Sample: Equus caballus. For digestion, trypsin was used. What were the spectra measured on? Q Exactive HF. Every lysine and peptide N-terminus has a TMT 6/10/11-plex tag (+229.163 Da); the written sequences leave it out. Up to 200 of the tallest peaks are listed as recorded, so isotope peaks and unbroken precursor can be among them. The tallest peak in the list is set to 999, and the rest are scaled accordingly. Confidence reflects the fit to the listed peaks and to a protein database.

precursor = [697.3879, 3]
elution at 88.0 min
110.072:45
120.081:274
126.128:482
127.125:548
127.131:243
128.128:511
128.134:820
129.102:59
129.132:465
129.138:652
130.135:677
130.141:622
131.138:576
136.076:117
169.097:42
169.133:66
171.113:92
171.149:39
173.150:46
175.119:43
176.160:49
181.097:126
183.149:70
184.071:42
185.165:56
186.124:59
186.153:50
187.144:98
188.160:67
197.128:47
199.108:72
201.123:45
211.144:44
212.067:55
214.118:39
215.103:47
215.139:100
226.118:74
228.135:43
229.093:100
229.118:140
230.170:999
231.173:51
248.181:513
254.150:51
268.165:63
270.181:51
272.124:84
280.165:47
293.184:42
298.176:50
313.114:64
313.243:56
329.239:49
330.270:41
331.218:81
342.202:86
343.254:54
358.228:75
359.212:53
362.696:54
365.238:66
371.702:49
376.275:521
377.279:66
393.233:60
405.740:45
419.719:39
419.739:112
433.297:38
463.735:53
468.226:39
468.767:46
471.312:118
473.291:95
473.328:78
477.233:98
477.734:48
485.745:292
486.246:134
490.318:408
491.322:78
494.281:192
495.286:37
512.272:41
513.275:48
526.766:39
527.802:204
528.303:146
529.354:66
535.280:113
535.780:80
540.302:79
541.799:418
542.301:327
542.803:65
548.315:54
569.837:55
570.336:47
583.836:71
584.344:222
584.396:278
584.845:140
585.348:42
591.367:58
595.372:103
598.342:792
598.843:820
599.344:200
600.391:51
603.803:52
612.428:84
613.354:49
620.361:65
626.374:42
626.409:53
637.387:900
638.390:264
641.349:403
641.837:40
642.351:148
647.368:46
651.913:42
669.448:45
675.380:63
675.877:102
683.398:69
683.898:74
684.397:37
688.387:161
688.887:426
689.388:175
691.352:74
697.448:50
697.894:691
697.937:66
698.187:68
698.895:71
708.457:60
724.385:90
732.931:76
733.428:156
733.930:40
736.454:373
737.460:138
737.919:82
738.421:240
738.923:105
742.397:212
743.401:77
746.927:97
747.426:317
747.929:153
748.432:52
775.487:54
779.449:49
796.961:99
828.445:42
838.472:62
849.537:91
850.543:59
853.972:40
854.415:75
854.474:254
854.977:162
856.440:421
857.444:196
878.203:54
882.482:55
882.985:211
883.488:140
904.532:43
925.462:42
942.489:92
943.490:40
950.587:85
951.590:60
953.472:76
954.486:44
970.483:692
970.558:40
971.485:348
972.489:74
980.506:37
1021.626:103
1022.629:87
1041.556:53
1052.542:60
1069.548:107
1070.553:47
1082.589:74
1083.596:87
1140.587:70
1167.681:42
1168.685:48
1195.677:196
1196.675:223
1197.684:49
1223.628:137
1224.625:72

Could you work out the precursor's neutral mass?
The calculation (m/z − 1.00728) × 3 returns 2089.142 Da.

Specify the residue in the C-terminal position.
Residue: lysine (K).

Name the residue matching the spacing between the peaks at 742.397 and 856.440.
The interval measures 114.043 and matches asparagine (N), residue mass 114.043.

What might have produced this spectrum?
TYFTNNVATLVFNK
Probability: 0.99

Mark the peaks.
120.081 = F immonium, 126.128 = tag reporter, 127.125 = tag reporter, 127.131 = tag reporter, 128.128 = tag reporter, 128.134 = tag reporter, 129.132 = tag reporter, 129.138 = tag reporter, 130.135 = tag reporter, 130.141 = tag reporter, 131.138 = tag reporter, 136.076 = Y immonium, 230.170 = tag ion, 231.173 = tag ion isotope, 331.218 = b1, 376.275 = y1, 377.279 = y1 isotope, 473.291 = y2-NH3, 490.318 = y2, 491.322 = y2 isotope, 494.281 = b2, 495.286 = b2 isotope, 613.354 = a3, 620.361 = y3-NH3, 637.387 = y3, 638.390 = y3 isotope, 641.349 = b3, 642.351 = b3 isotope, 724.385 = b4-H2O, 736.454 = y4, 737.460 = y4 isotope, 742.397 = b4, 743.401 = b4 isotope, 828.445 = a5, 849.537 = y5, 850.543 = y5 isotope, 856.440 = b5, 857.444 = b5 isotope, 942.489 = a6, 943.490 = a6 isotope, 950.587 = y6, 951.590 = y6 isotope, 970.483 = b6, 971.485 = b6 isotope, 972.489 = b6 2nd isotope, 1021.626 = y7, 1022.629 = y7 isotope, 1041.556 = a7, 1069.548 = b7, 1070.553 = b7 isotope, 1140.587 = b8, 1223.628 = b9-H2O, 1224.625 = b9-H2O isotope